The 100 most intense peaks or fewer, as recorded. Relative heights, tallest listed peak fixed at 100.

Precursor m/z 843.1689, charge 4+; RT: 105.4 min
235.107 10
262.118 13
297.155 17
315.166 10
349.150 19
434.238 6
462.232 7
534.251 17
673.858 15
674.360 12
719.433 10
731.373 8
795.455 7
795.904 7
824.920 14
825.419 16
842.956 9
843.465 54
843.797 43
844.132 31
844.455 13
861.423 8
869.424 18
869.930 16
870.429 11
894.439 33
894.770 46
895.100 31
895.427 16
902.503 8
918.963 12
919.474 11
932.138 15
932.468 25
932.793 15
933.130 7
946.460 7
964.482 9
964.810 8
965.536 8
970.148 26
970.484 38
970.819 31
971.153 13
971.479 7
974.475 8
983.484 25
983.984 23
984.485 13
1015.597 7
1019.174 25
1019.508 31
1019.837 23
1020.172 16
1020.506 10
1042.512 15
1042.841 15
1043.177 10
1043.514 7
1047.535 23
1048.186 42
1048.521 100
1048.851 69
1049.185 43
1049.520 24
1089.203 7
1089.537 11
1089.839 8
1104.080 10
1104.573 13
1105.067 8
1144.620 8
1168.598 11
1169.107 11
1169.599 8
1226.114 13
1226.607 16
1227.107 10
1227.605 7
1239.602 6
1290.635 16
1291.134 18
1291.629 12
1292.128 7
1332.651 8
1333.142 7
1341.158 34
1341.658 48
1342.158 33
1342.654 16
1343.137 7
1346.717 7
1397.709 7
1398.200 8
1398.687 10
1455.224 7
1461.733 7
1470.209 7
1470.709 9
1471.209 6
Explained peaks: y5 at 534.251 | y8 +RLV at 902.503 | y9 +I at 1015.597 | y10 +E at 1144.620 | y12 +AM at 1346.717 | y12++ at 673.858 | y13 +D at 1461.733 | y13++ at 731.373 | y14++ +E at 795.904 | y15++ +F at 869.424 | y16++ +V at 918.963 | y17++ +E at 983.484 | y18++ +K at 1047.535 | y19++ +L at 1104.080 | y20++ +E at 1168.598 | y21++ +D at 1226.114 | y22++ +E at 1290.635 | y23++ +T at 1341.158 | y23+++ at 894.439 | y24++ +I at 1397.709 | y24+++ at 932.138 | y25+++ +N at 970.148 | y26+++ +F at 1019.174 | y27+++ +S at 1048.186 | b3 +NLS at 315.166 | b4 +F at 462.232 | y17-H2O++ at 974.475 | b3-H2O at 297.155 | b16-NH3++ at 946.460 | a4 at 434.238 | internal SF at 235.107 | internal FN at 262.118 | internal SFN at 349.150 | y12++ M+1 at 674.360 | y15++ M+1 at 869.930 | y15++ M+2 at 870.429 | y23+++ M+1 at 894.770 | y23+++ M+2 at 895.100 | y23+++ M+3 at 895.427 | y24+++ M+1 at 932.468 | y25+++ M+1 at 970.484 | y25+++ M+2 at 970.819 | y25+++ M+3 at 971.153 | y17++ M+1 at 983.984 | y17++ M+2 at 984.485 | y26+++ M+1 at 1019.508 | y26+++ M+2 at 1019.837 | y26+++ M+3 at 1020.172 | y27+++ M+1 at 1048.521 | y27+++ M+2 at 1048.851 | y27+++ M+3 at 1049.185 | y19++ M+1 at 1104.573 | y19++ M+2 at 1105.067 | y20++ M+1 at 1169.107 | y20++ M+2 at 1169.599 | y21++ M+1 at 1226.607 | y21++ M+2 at 1227.107 | y21++ M+3 at 1227.605 | y22++ M+1 at 1291.134 | y22++ M+2 at 1291.629 | y22++ M+3 at 1292.128 | y23++ M+1 at 1341.658 | y23++ M+2 at 1342.158 | y23++ M+3 at 1342.654 | y24++ M+1 at 1398.200
Best candidate: NLSFNITEDELKEVFEDAMEIRLVSQDGK
Conf.: high, 99%
Mods: none | Molecular formula: C146H233N37O52S | Precursor error: +0.6 ppm | Share of listed intensity explained: 74% | Cleavages seen: 20 of 28 | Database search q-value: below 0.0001 | Protein: Nucleolin (Ncl, P09405) | Protein's organism: Mus musculus | Measured neutral mass: 3368.646 Da | Order not fixed by the main ion series: N1-L2, A18-M19, R22-V24, S25-K29

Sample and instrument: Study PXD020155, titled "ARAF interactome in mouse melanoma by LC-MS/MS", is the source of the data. Origin (species): Mus musculus. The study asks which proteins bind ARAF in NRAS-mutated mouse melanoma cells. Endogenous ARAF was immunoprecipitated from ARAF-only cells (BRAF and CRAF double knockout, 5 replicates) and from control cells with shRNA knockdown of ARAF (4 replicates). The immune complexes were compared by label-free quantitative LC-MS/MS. Sample details: strain: NRAS-mutated mouse melanoma cells; material: cultured melanoma cells; medium: HAM F-12 with 10% fetal bovine serum; extract: anti-ARAF immunoprecipitation, on-bead tryptic digest. Protein digestion was performed with trypsin. Mass spectrometer Q Exactive HF-X, fragmentation HCD.